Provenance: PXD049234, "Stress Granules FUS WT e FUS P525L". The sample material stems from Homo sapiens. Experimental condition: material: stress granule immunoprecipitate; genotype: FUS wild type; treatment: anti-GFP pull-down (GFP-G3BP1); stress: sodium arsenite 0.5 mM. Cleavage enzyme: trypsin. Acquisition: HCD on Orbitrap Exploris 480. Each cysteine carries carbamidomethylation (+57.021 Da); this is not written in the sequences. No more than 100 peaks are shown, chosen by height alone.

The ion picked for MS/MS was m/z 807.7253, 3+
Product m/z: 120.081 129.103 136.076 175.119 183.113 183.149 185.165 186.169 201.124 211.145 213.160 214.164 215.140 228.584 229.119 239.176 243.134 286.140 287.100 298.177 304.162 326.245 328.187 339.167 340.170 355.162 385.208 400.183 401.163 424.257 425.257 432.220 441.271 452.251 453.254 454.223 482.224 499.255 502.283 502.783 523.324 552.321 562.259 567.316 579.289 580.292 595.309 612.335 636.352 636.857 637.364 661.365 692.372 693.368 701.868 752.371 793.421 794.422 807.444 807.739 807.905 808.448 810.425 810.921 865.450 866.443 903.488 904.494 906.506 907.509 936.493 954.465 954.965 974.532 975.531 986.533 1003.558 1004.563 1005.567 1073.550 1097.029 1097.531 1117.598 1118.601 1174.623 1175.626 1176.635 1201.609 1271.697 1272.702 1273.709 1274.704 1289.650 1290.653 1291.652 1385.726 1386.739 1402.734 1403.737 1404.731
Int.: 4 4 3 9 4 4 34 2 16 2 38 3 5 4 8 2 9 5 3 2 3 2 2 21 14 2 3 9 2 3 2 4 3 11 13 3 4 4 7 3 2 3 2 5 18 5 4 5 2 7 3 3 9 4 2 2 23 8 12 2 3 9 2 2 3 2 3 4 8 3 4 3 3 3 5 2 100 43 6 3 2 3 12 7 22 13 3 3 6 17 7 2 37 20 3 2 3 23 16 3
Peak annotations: 201.124 -> a2 | 175.119 -> y1 | 229.119 -> b2 | 120.081 -> F immonium | 936.493 -> y8 | 954.465 -> y16^2 | 1201.609 -> y10 | 954.965 -> y16^2+i | 1073.550 -> y9 | 1097.531 -> y19^2+i | 136.076 -> Y immonium | 865.450 -> y7 | 752.371 -> y6 | 401.163 -> b4 | 1097.029 -> y19^2 | 810.921 -> y14^2+i | 810.425 -> y14^2
Best match: DIDGLCQAFSLQHALAQSYQR [fairly high]
Mods: only the fixed ones | Chemical formula: C104H161N31O34S | Monoisotopic mass: 2420.1543 Da | Bond coverage: 10 of 20 | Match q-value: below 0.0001 | Observed mass: 2420.154 Da